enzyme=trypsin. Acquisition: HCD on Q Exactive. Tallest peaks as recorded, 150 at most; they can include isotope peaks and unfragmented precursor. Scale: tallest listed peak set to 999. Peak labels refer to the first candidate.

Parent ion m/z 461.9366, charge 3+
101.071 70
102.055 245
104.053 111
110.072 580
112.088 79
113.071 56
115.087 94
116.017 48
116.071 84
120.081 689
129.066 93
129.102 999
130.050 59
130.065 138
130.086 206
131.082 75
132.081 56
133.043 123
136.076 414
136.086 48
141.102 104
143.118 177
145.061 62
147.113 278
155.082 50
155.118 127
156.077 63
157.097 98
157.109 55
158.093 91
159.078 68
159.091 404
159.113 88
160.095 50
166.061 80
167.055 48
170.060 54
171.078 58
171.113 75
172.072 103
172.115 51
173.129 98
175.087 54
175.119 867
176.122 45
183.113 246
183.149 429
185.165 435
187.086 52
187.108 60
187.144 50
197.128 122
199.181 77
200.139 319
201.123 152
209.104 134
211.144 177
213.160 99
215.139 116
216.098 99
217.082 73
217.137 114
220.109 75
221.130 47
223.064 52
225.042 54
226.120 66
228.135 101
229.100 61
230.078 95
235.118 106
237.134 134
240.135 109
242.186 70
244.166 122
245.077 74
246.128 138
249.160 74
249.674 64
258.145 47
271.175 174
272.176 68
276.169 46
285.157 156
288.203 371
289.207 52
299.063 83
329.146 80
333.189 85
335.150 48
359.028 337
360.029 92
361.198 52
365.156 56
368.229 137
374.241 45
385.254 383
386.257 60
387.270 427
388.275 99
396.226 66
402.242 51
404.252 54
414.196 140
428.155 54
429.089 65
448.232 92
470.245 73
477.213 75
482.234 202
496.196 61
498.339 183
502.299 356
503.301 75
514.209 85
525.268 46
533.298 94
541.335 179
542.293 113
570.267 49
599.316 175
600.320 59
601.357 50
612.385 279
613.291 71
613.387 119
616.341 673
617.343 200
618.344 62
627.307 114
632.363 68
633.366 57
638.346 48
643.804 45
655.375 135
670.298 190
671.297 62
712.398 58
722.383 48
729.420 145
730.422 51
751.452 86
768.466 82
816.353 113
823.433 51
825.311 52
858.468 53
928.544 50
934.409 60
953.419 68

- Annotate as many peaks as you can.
  175.119 = y1, 288.203 = y2, 387.270 = y3, 502.299 = y4, 616.341 = y5, 729.420 = y6, 858.468 = y7, 242.186 = b2, 655.375 = b6, 768.466 = b7, 157.109 = y1-H2O, 158.093 = y1-NH3, 271.175 = y2-NH3, 599.316 = y5-NH3, 712.398 = y6-NH3, 396.226 = b4-NH3, 638.346 = b6-NH3, 285.157 = int. NGL, 329.146 = int. NDV, 414.196 = int. NGLE, 102.055 = imm E, 112.088 = imm R-NH3, 176.122 = y1 isotope, 272.176 = y2-NH3 isotope, 289.207 = y2 isotope, 388.275 = y3 isotope, 503.301 = y4 isotope, 600.320 = y5-NH3 isotope, 617.343 = y5 isotope, 618.344 = y5 2nd isotope, 730.422 = y6 isotope

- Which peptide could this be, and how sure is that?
    IKNGLEINDVIR (near certain, 98%)